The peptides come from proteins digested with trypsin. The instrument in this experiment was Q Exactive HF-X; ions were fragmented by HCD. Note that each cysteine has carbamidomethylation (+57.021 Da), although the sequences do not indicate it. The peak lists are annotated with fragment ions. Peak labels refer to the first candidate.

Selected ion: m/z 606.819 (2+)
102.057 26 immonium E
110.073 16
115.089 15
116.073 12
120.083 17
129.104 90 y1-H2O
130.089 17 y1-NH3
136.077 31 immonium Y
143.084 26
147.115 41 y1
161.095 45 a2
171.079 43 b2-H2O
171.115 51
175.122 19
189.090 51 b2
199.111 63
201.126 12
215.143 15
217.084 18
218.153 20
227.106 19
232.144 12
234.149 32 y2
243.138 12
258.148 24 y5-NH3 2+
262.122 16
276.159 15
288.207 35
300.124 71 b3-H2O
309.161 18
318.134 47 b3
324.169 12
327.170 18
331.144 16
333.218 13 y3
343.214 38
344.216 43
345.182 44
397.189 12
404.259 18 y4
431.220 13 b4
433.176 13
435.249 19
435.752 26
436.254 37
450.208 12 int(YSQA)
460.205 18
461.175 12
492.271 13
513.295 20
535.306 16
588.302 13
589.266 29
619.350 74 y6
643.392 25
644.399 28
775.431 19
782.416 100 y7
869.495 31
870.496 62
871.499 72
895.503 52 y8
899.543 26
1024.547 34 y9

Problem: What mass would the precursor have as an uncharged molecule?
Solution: 1211.623 Da, which is the difference m/z − 1.00728 multiplied by 2.

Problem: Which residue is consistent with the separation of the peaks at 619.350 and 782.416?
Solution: Gap 163.066: tyrosine (Y), residue mass 163.063.

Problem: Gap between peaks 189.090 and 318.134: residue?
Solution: The spacing of 129.044 matches glutamate (E), whose residue mass is 129.043.

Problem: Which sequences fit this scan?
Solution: TSELYSQAVSK
Certainty: 0.99

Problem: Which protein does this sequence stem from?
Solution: Small ribosomal subunit protein bS20 (rpsT, A0A1D2LFN6, Brochothrix thermosphacta), residues 46 to 56.

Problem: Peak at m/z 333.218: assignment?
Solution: mz=333.218; ion=y3; description=the last 3 residues (VSK), charge 1+

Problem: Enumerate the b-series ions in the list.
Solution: b2, b3 and b4.

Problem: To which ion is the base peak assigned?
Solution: m/z 782.416: y7, the last 7 residues (YSQAVSK), charge 1+.